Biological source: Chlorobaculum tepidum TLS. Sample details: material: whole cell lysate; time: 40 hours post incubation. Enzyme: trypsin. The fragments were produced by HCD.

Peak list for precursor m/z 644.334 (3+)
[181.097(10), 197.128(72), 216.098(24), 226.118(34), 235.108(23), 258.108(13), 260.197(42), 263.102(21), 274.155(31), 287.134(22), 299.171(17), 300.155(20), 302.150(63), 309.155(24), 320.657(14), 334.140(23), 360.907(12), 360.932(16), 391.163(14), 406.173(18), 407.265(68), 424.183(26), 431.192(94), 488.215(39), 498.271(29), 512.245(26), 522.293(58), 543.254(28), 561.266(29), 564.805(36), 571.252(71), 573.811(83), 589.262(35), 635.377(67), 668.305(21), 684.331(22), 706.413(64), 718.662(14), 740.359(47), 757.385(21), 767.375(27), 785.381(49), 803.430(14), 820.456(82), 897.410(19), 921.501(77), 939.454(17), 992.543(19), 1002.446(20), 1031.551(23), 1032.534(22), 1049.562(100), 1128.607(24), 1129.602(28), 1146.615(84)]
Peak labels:
y2 260.20
y3 407.27
y4 522.29
y5 635.38
y6 706.41
y7 820.46
y8 921.50
y9 992.54
y10 1049.56
y11 1146.62
y11++ 573.81
b2 197.13
b5 498.27
b7 684.33
b8 785.38
b10 939.45
y7-NH3 803.43
y10-H2O 1031.55
y10-NH3 1032.53
y11-H2O 1128.61
y11-H2O++ 564.81
b8-H2O 767.38
a8 757.39
int. TN 216.10
int. PGA 226.12
int. DF-CO 235.11
int. DF 263.10
int. ATN 287.13
int. NAI 299.17
int. AID 300.16
int. PGF 302.15
int. GFE 334.14
int. GFEG 391.16
int. PGFE 431.19
int. PGFEG 488.22
int. PGATNA 512.25
int. PGFEGT 589.26
y11-H2O isotope 1129.60
Proposed sequence: PVPGFEGTPGATNAIDFLK (prob. 99%)
Modified residues: none; Chemical formula: C89H135N21O27; Theoretical neutral mass: 1929.9836 Da; Share of listed intensity explained: 79%; Backbone bonds with an ion: 13 of 18; Cleavage: one end was not made by the enzyme; Stretches of unproven order: P1-V2, P3-F5, E6-G7, L18-K19